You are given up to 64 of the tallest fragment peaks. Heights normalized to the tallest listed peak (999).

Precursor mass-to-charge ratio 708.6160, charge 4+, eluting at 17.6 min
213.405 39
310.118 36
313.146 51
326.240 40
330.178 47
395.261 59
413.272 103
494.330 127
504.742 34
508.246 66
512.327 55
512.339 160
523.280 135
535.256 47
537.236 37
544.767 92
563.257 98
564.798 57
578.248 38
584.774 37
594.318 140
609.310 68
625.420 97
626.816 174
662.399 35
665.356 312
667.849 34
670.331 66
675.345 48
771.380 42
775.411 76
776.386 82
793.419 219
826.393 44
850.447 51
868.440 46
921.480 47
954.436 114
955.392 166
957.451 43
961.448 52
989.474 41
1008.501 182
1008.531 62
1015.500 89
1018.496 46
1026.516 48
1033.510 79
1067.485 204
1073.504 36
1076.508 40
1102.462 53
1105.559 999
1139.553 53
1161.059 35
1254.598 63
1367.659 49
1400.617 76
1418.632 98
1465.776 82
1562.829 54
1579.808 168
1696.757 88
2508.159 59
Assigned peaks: 313.146 int PSQ | 326.240 b3 | 395.261 b4-18 | 413.272 b4 | 494.330 b5-18 | 512.339 b5 | 523.280 y5 | 544.767 y11-17^2 | 594.318 y6 | 625.420 b6 | 626.816 y12^2 | 665.356 y7 | 775.411 y8-18 | 776.386 y8-17 | 793.419 y8 | 921.480 y9 | 1008.501 y10 | 1018.496 y20^2 | 1105.559 y11 | 1367.659 y13 | 1579.808 b16 | 1696.757 y17-17
Matches:
1. VLLSVLGNHQGAGFAN[Deamidated]FPSQQAASAFAK	toss-up, 40%
2. VLLSVLGN[Deamidated]HQGAGFANFPSQQAASAFAK	long shot, 30%
3. VLLSVLGNHQ[Deamidated]GAGFANFPSQQAASAFAK	long shot, 20%
Measured neutral mass: 2830.435 Da

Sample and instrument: Enzymatic digestion was performed using trypsin. Run on timsTOF Pro, fragmented with CID.